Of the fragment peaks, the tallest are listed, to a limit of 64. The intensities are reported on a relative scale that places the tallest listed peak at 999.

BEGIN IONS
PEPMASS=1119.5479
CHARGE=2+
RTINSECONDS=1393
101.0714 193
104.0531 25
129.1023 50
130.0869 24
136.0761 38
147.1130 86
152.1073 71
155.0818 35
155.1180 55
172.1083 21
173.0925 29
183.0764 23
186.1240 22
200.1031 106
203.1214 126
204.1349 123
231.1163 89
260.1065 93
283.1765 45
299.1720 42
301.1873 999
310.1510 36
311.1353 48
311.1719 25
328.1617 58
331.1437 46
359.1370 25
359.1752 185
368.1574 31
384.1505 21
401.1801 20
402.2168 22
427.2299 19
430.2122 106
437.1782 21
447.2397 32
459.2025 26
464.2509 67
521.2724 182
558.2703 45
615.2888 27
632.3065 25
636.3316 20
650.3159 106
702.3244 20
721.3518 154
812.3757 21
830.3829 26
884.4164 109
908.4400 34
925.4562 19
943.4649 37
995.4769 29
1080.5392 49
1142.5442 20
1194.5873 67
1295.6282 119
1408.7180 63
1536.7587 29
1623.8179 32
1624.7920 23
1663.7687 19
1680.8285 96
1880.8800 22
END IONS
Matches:
* VMQAQGSQLTNK[Crotonyl]YAEGYPGK (firm)
Mods: crotonylation on K12 | Chemical formula: C98H152N26O32S | Theoretical neutral mass: 2237.0787 Da | Explained intensity: 85% | Backbone bonds with an ion: 18 of 19 | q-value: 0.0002 | Protein match: Serine hydroxymethyltransferase (glyA, Q8XA55) | Measured neutral mass: 2237.081 Da | Order taken from the database: V1-M2
Peak annotations:
301.19,y3
101.07,imm(Q)
359.18,b3
521.27,y5
721.35,y7
203.12,a2
204.13,y2
1295.63,y11
884.42,y8
200.10,QA internal
650.32,y6
430.21,b4
1680.83,y15
260.11,MQ internal
231.12,b2
147.11,y1
464.25,y4
1194.59,y10
1408.72,y12
328.16,QAQ internal
129.10,y1-H2O
1080.54,y9
331.14,MQA internal
283.18,y3-H2O
558.27,b5
136.08,imm(Y)
943.46,b9
155.08,PG internal
1536.76,y13
615.29,b6
459.20,MQAQ internal
830.38,b8
104.05,imm(M)
311.17,NK[Crotonyl] internal
632.31,y6-H2O
130.09,y1-NH3
402.22,a4
186.12,y2-H2O
172.11,QA-CO internal
812.38,b8-H2O
702.32,b7
401.18,QGSQ internal
925.46,b9-H2O

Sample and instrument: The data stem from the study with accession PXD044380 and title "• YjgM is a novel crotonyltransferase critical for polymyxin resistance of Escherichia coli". The specimen is from Escherichia coli. The sample: material: whole-cell protein; genotype: wild type; extract: crotonyl-lysine peptide enrichment. Proteolysis was carried out with trypsin. Instrument: Q Exactive, HCD.